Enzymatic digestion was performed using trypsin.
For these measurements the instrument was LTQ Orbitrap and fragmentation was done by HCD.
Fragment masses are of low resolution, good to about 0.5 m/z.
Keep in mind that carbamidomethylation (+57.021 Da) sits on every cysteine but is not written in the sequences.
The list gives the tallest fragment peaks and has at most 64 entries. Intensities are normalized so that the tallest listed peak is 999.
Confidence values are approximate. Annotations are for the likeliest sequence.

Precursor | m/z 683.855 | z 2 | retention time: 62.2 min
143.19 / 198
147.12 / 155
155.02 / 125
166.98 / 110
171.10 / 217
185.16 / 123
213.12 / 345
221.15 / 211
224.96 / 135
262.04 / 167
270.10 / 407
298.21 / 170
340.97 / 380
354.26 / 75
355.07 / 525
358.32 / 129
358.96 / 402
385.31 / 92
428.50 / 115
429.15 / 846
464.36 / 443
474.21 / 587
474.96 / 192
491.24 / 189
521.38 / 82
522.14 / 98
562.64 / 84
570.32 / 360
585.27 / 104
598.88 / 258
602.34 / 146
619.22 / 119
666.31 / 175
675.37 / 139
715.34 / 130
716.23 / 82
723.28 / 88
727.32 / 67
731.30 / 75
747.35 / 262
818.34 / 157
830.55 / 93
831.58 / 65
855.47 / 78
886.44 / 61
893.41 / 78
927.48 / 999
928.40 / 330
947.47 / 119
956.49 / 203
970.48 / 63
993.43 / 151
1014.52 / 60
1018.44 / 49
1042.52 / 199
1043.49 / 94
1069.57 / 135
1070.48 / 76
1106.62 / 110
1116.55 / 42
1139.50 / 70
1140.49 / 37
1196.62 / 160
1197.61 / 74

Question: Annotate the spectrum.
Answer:
a2: 143.19
y1: 147.12
b2: 171.10
y6(2+): 358.32
y8(2+): 464.36
y4: 474.21
y10(2+): 570.32
y5-NH3: 585.27
y11(2+): 598.88
y5: 602.34
y6: 715.34
b8-H2O: 747.35
y7: 830.55
b9: 893.41
y8: 927.48
y8 M+1: 928.40
y9: 1042.52
y9 M+1: 1043.49
y10: 1139.50
y10 M+1: 1140.49
y11: 1196.62
y11 M+1: 1197.61

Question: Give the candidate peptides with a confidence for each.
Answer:
1. VAGPDPDLQPVMK - 0.99